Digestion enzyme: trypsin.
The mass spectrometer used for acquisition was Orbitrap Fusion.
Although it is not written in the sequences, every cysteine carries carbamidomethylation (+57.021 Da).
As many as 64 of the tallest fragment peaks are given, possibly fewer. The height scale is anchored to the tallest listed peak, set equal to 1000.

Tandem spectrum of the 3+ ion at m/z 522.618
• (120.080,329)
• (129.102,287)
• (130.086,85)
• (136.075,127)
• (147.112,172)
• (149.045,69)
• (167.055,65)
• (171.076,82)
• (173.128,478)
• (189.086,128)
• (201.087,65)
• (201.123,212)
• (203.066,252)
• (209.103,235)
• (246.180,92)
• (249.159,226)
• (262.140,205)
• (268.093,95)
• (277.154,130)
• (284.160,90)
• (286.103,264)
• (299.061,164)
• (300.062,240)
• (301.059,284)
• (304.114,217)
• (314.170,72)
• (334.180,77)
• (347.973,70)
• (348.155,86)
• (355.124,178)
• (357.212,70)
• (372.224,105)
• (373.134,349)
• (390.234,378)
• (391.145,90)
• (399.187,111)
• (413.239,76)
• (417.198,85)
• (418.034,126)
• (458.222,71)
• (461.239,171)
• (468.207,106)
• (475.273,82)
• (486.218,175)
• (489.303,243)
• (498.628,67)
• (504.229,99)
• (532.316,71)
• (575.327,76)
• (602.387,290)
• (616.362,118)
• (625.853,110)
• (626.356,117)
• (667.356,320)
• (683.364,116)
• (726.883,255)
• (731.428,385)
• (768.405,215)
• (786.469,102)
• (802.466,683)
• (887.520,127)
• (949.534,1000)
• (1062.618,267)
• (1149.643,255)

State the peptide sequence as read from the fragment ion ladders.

The precursor m/z of 522.618 at charge 3+ translates to a neutral mass of 1564.832 Da.

y ladder from the C-terminus, baseline water + proton = 19.018:
y1 147.112: +128.094 = K
y2 262.140: +115.028 = D
y3 390.234: +128.094 = K
y4 489.303: +99.069 = V
y5 602.387: +113.084 = L/I
y6 731.428: +129.041 = E
y7 802.466: +71.038 = A
y8 949.534: +147.068 = F
y9 1062.618: +113.084 = L/I
y10 1149.643: +87.025 = S
Remaining mass between the last y ion and MH+: 416.20 = a gap, not read here

b series, N-terminal end first, starting from the mass of a proton (1.007):
b2 201.123: +200.116 = a gap that may be L/I + S, or T + V (this step gives no order)
b4 417.198: +216.075 = a gap that may be D + T, or E + S (this step gives no order)
b5 504.229: +87.031 = S

Reading, N- to C-terminus: [200.116 Da][216.075 Da]SLFAELVKDK (unresolved stretches are given as masses). Read L as L or I.

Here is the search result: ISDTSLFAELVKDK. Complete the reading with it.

200.116 = IS (calculated 200.116)
216.075 = DT (calculated 216.075)
Total: 1564.835 Da calculated, 1564.832 Da from the precursor.

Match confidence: firm, 99%
Identified fragments:
ion	m/z
F immonium	120.080
y(1)-H2O	129.102
y(1)-NH3	130.086
y(1)	147.112
int(TS-H2O)	171.076
a(2)	173.128
int(TS)	189.086
int(AE)	201.087
b(2)	201.123
int(SD)	203.066
y(2)	262.140
int(SDT-H2O)	286.103
int(SDT)	304.114
int(AEL)	314.170
int(FAE)	348.155
y(6)-H2O++	357.212
y(3)-H2O	372.224
y(3)	390.234
int(SDTS)	391.145
b(4)-H2O	399.187
int(AELV)	413.239
b(4)	417.198
int(LFAE)	461.239
y(8)++	475.273
b(5)-H2O	486.218
y(4)	489.303
b(5)	504.229
y(10)++	575.327
y(5)	602.387
y(11)++	625.853
y(11)++ isotope	626.356
y(12)++	683.364
y(13)++	726.883
y(6)	731.428
y(7)	802.466
y(8)	949.534
y(9)	1062.618
y(10)	1149.643